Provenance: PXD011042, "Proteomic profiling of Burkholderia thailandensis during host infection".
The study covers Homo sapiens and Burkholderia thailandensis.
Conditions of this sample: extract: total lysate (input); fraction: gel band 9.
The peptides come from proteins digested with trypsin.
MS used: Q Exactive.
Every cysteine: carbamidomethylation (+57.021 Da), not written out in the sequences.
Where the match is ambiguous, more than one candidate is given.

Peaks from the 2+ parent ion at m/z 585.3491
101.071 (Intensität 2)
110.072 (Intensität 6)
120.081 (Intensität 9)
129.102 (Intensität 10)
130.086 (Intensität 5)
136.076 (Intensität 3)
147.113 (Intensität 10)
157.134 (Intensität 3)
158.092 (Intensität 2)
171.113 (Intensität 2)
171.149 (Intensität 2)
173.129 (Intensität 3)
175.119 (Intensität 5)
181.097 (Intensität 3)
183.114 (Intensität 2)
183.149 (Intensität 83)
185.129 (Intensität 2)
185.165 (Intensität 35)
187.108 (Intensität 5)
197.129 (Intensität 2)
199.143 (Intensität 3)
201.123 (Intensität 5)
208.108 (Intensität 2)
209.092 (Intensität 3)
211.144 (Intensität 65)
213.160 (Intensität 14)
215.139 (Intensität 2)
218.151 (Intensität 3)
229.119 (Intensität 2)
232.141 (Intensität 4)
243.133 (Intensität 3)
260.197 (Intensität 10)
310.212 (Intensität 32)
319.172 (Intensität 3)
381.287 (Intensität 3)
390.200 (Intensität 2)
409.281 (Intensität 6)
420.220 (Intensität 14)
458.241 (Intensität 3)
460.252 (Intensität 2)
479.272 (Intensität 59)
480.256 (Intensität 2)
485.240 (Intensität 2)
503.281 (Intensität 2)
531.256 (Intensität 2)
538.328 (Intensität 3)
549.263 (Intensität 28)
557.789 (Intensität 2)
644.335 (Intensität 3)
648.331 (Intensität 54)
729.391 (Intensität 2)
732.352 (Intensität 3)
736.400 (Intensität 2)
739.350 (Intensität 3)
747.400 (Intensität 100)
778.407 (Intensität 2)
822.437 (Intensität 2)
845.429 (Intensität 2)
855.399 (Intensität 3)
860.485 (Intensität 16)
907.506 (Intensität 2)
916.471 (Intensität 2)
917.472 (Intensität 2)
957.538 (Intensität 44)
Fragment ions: 175.119 is y1, 232.141 is y2, 319.172 is y3, 420.220 is y4, 549.263 is y5, 648.331 is y6, 747.400 is y7, 860.485 is y8, 957.538 is y9, 479.272 is y9++, 213.160 is b2, 310.212 is b3, 158.092 is y1-NH3, 531.256 is y5-H2O, 729.391 is y7-H2O, 185.165 is a2, 171.149 is internal VV-CO, 183.149 is internal PI-CO, 197.129 is internal VP, 199.143 is internal VV, 201.123 is internal VE-CO, 211.144 is internal PI, 229.119 is internal VE, 409.281 is internal VPIV
Best hit: LVPIVVETSGR
Probability: 99%
Mass error: +1.8 ppm
Matched intensity: 81%
From protein: ATP-dependent Clp protease proteolytic subunit (clpP, Q2SWQ6)
Protein positions: 16-26
Taxon: Burkholderia thailandensis